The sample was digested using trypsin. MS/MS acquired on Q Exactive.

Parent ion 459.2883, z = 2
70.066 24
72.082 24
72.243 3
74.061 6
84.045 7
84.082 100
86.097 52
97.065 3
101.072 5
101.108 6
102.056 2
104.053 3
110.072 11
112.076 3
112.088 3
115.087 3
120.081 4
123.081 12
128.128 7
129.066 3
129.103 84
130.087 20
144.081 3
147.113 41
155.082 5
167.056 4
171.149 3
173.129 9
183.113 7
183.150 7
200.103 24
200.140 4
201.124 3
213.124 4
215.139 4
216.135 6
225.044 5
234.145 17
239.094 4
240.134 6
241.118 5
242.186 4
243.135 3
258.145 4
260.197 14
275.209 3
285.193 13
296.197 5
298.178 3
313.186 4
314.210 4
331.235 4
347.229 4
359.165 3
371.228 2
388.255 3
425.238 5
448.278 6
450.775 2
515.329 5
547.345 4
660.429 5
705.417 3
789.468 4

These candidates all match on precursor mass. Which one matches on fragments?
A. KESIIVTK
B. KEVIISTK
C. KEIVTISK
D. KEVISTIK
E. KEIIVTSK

Pick C, KEIVTISK. Per candidate, the matched b and y ions number 5 for A, 5 for B, 9 for C, 6 for D and 7 for E.

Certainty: 99%
Labelled peaks:
| m/z | ion |
|---|---|
| 147.113 | y1 |
| 234.145 | y2 |
| 347.229 | y3 |
| 448.278 | y4 |
| 547.345 | y5 |
| 660.429 | y6 |
| 789.468 | y7 |
| 258.145 | b2 |
| 371.228 | b3 |
| 129.103 | y1-H2O |
| 130.087 | y1-NH3 |
| 216.135 | y2-H2O |
| 240.134 | b2-H2O |
| 241.118 | b2-NH3 |
| 101.108 | a1 |
| 450.775 | parent-NH3++ |
| 296.197 | int(IVT-H2O) |
| 314.210 | int(IVT) |
| 72.082 | immonium V |
| 74.061 | immonium T |
| 84.045 | immonium E-H2O |
| 84.082 | immonium K-NH3 |
| 86.097 | immonium L/I |
| 102.056 | immonium E |